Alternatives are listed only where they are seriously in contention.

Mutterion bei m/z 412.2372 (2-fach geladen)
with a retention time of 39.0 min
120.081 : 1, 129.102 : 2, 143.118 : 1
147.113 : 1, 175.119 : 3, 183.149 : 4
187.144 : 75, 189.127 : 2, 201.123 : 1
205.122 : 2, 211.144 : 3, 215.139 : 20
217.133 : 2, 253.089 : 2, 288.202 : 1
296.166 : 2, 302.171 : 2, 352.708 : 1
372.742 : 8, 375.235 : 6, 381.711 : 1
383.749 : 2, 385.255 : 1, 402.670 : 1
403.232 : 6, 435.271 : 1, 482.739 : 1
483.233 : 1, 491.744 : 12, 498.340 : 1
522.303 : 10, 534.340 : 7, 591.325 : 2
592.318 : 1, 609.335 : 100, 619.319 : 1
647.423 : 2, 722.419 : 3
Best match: TLSFSLR
ID confidence: very strong
Mods: none | Elemental formula: C37H62N10O11 | Error: -0.1 ppm | Explained intensity: 79% | Cleavages seen: 6 of 6 | Precursor neutral mass: 822.460 Da | Residues the ladder does not order: none
What each peak is: 609.335 (y5), 187.144 (a2), 215.139 (b2), 522.303 (y4), 403.232 (precursor-H2O 2+), 375.235 (y3), 175.119 (y1), 722.419 (y6), 302.171 (b3), 591.325 (y5-H2O), 296.166 (y5-H2O 2+), 352.708 (y6-H2O 2+), 201.123 (LS internal), 288.202 (y2), 120.081 (F immonium)

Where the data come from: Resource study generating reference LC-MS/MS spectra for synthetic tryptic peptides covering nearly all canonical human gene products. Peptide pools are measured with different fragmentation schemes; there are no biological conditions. The sample: run type: standard. Which fragmentation method? HCD. No biological sample was used; the peptides were synthesised.